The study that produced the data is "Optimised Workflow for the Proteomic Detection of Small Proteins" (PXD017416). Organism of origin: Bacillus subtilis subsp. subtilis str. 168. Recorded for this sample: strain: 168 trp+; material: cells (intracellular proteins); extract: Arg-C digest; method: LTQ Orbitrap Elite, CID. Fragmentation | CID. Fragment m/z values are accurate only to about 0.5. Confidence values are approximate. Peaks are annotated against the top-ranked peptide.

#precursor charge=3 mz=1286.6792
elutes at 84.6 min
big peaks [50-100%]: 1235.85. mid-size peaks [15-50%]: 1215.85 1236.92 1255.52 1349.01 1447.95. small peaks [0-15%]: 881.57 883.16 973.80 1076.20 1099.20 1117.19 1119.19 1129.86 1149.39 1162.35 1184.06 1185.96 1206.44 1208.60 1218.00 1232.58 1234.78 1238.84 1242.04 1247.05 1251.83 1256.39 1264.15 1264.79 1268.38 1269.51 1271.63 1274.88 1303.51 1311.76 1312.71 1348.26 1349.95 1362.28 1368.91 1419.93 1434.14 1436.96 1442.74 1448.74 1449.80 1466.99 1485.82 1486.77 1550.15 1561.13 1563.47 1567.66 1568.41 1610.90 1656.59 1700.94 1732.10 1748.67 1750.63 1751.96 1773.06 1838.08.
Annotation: 1235.85 [y11], 1349.01 [y12 +L], 1447.95 [y13 +V], 1561.13 [y14 +I], 1568.41 [y28(2+)], 1264.79 [b12], 1149.39 [b21(2+)], 1255.52 [b23(2+) +IV], 1311.76 [b24(2+) +L], 1236.92 [y11 M+1], 1349.95 [y12 M+1]
Hits:
- SLLPDPVETLKASEQLLEEGFIVLPYTSDDVVLAR at M+1 - 30%
- SLLPDPVETLKASEQ(deam)LLEEGFIVLPYTSDDVVLAR - 20%
Neutral mass: 3857.016 Da (M+1 peak)